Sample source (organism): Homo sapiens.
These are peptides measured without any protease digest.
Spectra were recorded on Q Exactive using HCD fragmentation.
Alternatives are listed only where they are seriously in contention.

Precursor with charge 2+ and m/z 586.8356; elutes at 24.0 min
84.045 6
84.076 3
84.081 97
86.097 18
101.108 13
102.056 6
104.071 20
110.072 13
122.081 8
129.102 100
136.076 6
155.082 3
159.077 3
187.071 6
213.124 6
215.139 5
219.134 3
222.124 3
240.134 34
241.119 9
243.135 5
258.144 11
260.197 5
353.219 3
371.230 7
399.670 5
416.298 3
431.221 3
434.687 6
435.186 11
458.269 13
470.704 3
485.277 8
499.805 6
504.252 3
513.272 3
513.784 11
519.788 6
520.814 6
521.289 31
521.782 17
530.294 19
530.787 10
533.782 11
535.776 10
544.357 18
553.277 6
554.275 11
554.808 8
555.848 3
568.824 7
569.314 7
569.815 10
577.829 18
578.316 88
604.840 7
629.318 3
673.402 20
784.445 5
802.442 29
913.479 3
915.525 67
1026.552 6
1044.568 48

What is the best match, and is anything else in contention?
#1 KELEEQRKL (secure)

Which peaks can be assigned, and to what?
84.045 (imm(E-H2O)); 84.081 (imm(K-NH3)); 86.097 (imm(L/I)); 101.108 (a1+); 102.056 (imm(E)); 215.139 (int. EL-CO); 240.134 (b2-H2O+); 241.119 (b2-NH3+); 243.135 (int. EL); 258.144 (b2+); 260.197 (y2+); 353.219 (b3-H2O+); 371.230 (b3+); 416.298 (y3+); 458.269 (y7++); 513.784 (y8-H2O++); 521.289 (b8++); 544.357 (y4+); 577.829 (prec-H2O++); 578.316 (prec-NH3++); 629.318 (b5+); 673.402 (y5+); 802.442 (y6+); 913.479 (b7+); 915.525 (y7+); 1026.552 (y8-H2O+); 1044.568 (y8+)

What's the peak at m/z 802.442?
m/z 802.442 corresponds to y6+, i.e. the last 6 residues (EEQRKL), charge 1+.

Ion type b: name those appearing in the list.
b2, b3, b5, b7 and b8.

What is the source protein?
Pre-mRNA-splicing factor SLU7 (SLU7, O95391), residues 37 to 45.